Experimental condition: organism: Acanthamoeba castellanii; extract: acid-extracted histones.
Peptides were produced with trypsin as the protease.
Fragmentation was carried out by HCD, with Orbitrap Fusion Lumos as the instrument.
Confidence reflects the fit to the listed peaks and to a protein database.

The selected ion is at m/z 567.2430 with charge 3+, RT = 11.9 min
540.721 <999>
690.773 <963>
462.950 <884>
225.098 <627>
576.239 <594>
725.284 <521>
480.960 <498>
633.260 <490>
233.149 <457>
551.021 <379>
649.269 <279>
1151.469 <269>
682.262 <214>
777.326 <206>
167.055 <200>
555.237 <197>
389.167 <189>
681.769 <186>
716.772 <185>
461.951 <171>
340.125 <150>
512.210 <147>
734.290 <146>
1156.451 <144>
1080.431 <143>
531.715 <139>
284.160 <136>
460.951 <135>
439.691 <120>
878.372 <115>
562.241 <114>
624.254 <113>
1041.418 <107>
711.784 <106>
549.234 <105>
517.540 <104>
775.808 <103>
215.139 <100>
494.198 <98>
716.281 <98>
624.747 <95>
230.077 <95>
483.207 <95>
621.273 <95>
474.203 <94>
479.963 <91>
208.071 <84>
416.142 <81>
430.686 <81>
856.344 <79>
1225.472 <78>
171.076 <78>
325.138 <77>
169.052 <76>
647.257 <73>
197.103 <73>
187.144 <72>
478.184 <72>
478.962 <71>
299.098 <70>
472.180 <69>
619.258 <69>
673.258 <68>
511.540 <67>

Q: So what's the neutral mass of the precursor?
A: 1698.707 Da = 3 × (m/z − 1.00728).

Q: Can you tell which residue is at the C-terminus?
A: Leucine or isoleucine [L/I].

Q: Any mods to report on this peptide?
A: No, none to report.

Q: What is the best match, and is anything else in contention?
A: SHDTAHQTSDANDSTI - 99%

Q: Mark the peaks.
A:
  197.103 a_2
  215.139 y_2-H2O
  225.098 b_2
  230.077 internal-ND
  233.149 y_2
  325.138 b_6^2
  340.125 b_3
  389.167 b_7^2
  416.142 internal-DAND
  430.686 b_8-H2O^2
  439.691 b_8^2
  474.203 b_9-H2O^2
  483.207 b_9^2
  494.198 b_5-H2O
  512.210 b_5
  531.715 b_10-H2O^2
  540.721 b_10^2
  576.239 b_11^2
  621.273 y_12-H2O^2
  624.254 b_12-H2O^2
  624.747 b_12-NH3^2
  633.260 b_12^2
  649.269 b_6
  681.769 b_13-H2O^2
  682.262 b_13-NH3^2
  690.773 b_13^2
  725.284 b_14-H2O^2
  734.290 b_14^2
  775.808 b_15-H2O^2
  777.326 b_7
  878.372 b_8
  1080.431 b_10
  1151.469 b_11

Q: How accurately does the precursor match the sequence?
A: The theoretical value, m/z 567.2433, yields a relative error of -0.6 ppm.

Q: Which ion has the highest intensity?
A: The peak at m/z 540.721 is b_10^2: the first 10 residues (SHDTAHQTSD), charge 2+.

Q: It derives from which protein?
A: Copper-containing nitrite reductase (NVIE_019250, A0A060HHW1, Nitrososphaera viennensis), residues 355 to 370.

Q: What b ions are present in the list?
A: b2, b3, b5, b6, b7, b8, b9, b10, b11, b12, b13 and b14.